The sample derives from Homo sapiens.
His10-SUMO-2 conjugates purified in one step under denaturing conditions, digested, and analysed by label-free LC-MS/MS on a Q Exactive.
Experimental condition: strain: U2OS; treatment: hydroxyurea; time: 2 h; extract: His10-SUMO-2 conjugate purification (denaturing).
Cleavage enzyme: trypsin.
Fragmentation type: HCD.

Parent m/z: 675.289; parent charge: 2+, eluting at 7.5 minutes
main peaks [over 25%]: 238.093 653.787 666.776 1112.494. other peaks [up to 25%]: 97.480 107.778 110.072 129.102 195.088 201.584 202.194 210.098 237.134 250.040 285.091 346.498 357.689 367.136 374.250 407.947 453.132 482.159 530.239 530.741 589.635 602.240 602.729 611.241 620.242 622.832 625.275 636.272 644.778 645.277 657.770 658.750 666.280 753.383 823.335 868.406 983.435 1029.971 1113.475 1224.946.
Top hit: [Carbamyl]-GHEDDSYEARK
Est. probability: 0.99
Mods: carbamylation on the N-terminus | Formula: C54H80N18O23 | Calculated monoisotopic mass: 1348.5644 Da | Explained intensity: 56% | Cleavages seen: 7 of 10 | Protein: Activity-dependent neuroprotector homeobox protein (ADNP, Q9H2P0) | Protein positions: 758-768 | Species: Homo sapiens | Order not shown by the fragments: S6-E8, A9-R10
Fragment assignments:
110.072 → Imm-H
129.102 → y1-H2O
210.098 → a2
238.093 → b2
367.136 → b3
374.250 → y3
482.159 → b4
602.240 → b10²⁺
625.275 → y10²⁺
666.280 → p-H2O²⁺
666.776 → p-NH3²⁺
753.383 → y6
868.406 → y7
983.435 → y8
1112.494 → y9